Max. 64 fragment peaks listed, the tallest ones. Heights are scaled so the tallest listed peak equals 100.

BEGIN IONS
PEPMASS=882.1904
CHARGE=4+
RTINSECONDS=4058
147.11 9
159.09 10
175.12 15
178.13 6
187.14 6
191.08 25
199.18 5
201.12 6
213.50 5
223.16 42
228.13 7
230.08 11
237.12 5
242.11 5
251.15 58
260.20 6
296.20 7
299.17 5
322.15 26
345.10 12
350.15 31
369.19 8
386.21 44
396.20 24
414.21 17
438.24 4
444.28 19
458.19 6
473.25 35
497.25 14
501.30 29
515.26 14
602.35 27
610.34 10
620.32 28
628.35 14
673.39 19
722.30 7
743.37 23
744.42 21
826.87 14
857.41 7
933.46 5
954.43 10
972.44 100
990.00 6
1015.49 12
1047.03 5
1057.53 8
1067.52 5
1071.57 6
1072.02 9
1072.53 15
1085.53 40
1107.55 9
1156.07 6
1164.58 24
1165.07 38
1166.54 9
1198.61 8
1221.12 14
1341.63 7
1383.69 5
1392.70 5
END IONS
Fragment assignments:
972.44  b_9
251.15  b_2
386.21  a_3
223.16  a_2
1085.53  b_10
501.30  y_5
602.35  y_6
396.20  b_3-H2O
743.37  b_6
744.42  y_8
673.39  y_7
444.28  y_4
414.21  b_3
1072.53  y_19²⁺ isotope
515.26  b_4
628.35  b_5
497.25  b_4-H2O
1221.12  y_22²⁺
1015.49  y_18²⁺
345.10  DGGD internal
230.08  DGG internal
610.34  b_5-H2O
954.43  b_9-H2O
159.09  immonium W
147.11  y_1
1072.02  y_19²⁺
1107.55  y_20²⁺
1198.61  b_11
1057.53  a_10
228.13  IN internal
857.41  b_8
201.12  SI internal
260.20  y_2
1067.52  b_10-H2O
299.17  INA internal
1383.69  b_13
242.11  GPS internal
Call: HLYTLDGGDIINALCFSPNRYW[+15.9949]LCAATGPSIK
Match probability: 70%
Competing matches: HLYTLDGGDIINALCFSP[+15.9949]NRYWLCAATGPSIK 5%; something else 25%
Localization is not certain.
Precursor neutral mass: 3524.732 Da

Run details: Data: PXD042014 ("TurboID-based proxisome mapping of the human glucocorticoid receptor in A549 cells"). The sample material stems from Homo sapiens. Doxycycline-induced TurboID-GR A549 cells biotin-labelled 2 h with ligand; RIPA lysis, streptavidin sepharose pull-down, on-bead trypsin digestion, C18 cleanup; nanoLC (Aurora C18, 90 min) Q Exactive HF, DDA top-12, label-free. Proteins were proteolysed with trypsin. Measured on Q Exactive HF (HCD).